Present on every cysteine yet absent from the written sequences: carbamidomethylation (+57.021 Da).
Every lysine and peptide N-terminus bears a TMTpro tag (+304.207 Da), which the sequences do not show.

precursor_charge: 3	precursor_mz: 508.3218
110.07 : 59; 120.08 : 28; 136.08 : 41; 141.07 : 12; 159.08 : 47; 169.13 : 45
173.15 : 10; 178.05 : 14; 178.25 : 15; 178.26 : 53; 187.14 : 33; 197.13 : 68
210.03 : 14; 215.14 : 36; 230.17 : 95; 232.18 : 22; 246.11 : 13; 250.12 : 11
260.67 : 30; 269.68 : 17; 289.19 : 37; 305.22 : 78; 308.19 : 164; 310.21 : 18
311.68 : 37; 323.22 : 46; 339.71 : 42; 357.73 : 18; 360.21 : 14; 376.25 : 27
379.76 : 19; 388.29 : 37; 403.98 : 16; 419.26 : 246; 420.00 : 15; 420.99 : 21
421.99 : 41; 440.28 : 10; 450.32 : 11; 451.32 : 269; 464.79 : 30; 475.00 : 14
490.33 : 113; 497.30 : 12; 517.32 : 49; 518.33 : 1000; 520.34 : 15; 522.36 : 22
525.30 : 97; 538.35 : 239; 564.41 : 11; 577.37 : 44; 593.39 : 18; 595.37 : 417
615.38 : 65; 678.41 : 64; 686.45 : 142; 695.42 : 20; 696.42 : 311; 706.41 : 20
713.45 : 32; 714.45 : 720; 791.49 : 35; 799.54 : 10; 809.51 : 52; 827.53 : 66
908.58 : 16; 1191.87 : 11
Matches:
  NVPVITGSK: 99%
Modifications: only the fixed ones; Theoretical neutral mass: 1521.9376 Da; Precursor mass error: +3.9 ppm; Backbone bonds with an ion: 8 of 8; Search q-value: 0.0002; Organism: Mus musculus; Residues the ladder does not order: none
Identified fragments:
518.33: b2
714.45: b4
595.37: y3
696.42: y4
451.32: y1
419.26: b1
538.35: y2
686.45: a4
490.33: a2
305.22: cleaved tag
197.13: internal-VP
827.53: b5
615.38: b3
678.41: y4-H2O
809.51: y5
159.08: internal-TG
169.13: internal-VP-CO
577.37: y3-H2O
339.71: y4-H2O++
289.19: y3-H2O++
215.14: internal-IT
791.49: y5-H2O
187.14: internal-IT-CO
260.67: y2-H2O++
310.21: internal-PVI
269.68: y2++
908.58: y6
520.34: y2-H2O
246.11: internal-TGS
141.07: internal-TG-H2O
799.54: a5

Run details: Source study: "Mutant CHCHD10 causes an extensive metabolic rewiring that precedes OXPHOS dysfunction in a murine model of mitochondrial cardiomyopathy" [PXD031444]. The sample was sourced from Mus musculus. Experimental condition: material: heart. The digesting enzyme was trypsin. The peptide ions were fragmented by HCD; the mass spectrometer was Orbitrap Fusion Lumos.